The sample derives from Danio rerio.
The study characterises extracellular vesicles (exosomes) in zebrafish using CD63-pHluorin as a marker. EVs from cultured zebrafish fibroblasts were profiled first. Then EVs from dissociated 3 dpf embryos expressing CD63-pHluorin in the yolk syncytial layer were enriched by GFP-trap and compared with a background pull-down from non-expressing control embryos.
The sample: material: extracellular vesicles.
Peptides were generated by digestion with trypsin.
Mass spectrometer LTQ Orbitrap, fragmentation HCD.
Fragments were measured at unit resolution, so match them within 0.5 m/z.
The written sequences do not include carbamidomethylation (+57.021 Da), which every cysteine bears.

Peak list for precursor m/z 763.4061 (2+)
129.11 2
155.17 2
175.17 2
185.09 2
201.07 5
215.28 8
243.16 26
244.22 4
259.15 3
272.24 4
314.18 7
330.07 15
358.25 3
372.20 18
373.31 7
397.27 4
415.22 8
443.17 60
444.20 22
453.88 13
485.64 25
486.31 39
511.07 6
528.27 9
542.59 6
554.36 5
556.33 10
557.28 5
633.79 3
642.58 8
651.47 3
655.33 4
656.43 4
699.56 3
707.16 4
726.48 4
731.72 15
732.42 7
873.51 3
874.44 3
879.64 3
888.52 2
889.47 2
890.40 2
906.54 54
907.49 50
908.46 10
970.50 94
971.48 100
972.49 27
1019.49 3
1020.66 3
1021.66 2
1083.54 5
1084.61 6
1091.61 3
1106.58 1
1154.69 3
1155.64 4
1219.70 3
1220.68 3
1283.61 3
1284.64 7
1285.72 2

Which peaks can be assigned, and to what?
175.17 = y1 +R; 272.24 = y2 +P; 554.36 = y5 +GPK; 655.33 = y6 +T; 726.48 = y7 +A; 873.51 = y8 +M(+15.99); 970.50 = y9 +P; 485.64 = y9^2+; 1083.54 = y10 +I; 1154.69 = y11 +A; 1283.61 = y12 +E; 642.58 = y12^2+; 243.16 = b2 +IE; 372.20 = b3 +E; 443.17 = b4 +A; 556.33 = b5 +I; 972.49 = b9; 215.28 = a2; 415.22 = a4; 528.27 = a5; 444.20 = b4 M+1; 557.28 = b5 M+1

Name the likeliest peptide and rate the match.
- IEEAIPM(+15.99)ATGPKPR - 0.99